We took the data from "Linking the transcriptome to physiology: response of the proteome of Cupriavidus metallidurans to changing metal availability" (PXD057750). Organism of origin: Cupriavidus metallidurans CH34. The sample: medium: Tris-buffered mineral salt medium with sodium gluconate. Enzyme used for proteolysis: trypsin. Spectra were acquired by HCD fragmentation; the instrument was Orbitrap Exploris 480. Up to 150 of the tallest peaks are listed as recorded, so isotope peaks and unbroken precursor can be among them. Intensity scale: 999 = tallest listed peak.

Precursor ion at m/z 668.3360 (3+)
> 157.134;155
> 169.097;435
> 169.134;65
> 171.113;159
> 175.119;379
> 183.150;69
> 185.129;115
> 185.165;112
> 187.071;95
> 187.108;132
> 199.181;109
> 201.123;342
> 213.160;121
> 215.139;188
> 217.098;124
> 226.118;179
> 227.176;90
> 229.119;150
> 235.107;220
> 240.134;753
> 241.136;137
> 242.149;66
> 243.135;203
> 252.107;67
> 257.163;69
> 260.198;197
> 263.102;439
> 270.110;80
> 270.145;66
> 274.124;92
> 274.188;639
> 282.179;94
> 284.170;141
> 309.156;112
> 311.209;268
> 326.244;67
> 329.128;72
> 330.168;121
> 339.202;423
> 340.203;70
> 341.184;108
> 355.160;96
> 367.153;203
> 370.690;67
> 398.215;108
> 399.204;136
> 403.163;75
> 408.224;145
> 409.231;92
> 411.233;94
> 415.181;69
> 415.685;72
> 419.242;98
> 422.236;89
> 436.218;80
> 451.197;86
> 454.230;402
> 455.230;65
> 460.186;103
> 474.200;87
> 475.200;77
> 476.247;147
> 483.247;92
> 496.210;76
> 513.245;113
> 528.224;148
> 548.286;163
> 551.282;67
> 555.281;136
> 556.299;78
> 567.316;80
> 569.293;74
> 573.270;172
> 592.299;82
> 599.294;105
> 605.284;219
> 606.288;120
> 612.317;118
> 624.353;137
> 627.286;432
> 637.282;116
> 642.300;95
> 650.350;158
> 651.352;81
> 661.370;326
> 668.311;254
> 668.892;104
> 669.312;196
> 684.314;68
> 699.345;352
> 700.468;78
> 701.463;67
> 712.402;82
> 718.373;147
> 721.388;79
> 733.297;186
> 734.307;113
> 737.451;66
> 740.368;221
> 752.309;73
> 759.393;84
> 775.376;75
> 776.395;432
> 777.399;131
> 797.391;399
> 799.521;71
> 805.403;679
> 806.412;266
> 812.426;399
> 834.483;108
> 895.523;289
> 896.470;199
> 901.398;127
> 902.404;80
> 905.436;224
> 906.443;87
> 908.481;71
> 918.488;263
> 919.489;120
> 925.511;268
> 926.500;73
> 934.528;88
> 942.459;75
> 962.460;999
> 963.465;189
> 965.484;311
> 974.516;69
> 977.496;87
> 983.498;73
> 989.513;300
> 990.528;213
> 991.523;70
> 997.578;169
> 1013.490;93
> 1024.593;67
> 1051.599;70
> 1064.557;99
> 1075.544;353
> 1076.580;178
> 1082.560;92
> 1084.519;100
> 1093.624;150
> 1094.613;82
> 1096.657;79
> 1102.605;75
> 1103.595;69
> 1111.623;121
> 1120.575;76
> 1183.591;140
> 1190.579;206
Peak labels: y7 805.403, y2 274.188, y1 175.119, y9 989.513, y7+i 806.412, y8 918.488, y5 605.284, b6 733.297, b5 573.270, y6 718.373, y4 476.247, b8 901.398, y8+i 919.489, y5+i 606.288, b6+i 734.307, b2 274.124, b4 474.200, b8+i 902.404, b3 403.163, y10 1102.605, y2-17 257.163
Likeliest peptide: LC(cam)EAVC(cam)PALAISIESDVR (confidence 99%)
Mods: carbamidomethylation on C2 and carbamidomethylation on C6
Precursor mass error: -0.1 ppm
Explained intensity: 18%
From protein: NADH-quinone oxidoreductase subunit I (nuoI, Q1LPV5)
Observed mass: 2001.986 Da
Residues the ladder does not order: L1-C2, P7-A8, S15-D16
Probably mixed in: FDLGEDIEMLR, charge 2, m/z 669.32; its peaks: b2 263.102, y3 419.242, y4 548.286, y5 661.370, y6 776.395, y7 905.436, y8 962.460, y9 1075.544, y10 1190.579